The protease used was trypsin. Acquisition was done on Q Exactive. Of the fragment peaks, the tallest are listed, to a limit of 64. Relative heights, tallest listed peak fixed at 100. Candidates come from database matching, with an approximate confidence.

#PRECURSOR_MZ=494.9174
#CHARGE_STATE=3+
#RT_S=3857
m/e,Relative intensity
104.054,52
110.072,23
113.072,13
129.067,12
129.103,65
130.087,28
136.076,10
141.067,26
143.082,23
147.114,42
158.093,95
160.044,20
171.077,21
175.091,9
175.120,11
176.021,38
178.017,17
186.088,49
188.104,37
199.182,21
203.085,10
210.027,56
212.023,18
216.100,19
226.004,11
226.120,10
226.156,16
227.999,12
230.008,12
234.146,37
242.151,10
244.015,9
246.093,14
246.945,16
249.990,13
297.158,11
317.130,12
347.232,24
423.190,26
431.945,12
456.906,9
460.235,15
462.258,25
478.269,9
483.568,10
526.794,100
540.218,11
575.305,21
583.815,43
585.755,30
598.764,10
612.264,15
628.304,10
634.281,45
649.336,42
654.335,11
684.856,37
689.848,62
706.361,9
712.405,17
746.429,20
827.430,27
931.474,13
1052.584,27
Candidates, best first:
  NAMNPKDHIDLSK, almost certain, 99%
Mods: none; Elemental formula: C62H103N19O21S; Calculated monoisotopic mass: 1481.7297 Da; Intensity explained: 53%; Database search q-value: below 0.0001
Peak labels: 104.054: Imm-M, 110.072: Imm-H, 129.103: y1-H2O, 130.087: y1-NH3, 147.114: y1, 158.093: a2, 175.091: int. AM-CO, 186.088: b2, 203.085: int. AM, 226.156: int. PK, 234.146: y2, 246.093: int. MN, 317.130: b3, 347.232: y3, 456.906: y12+++, 462.258: y4, 478.269: y8++, 526.794: y9++, 575.305: y10-NH3++, 583.815: y10++, 649.336: y11++, 684.856: y12++, 706.361: int. PKDHID, 712.405: y6, 827.430: y7, 1052.584: y9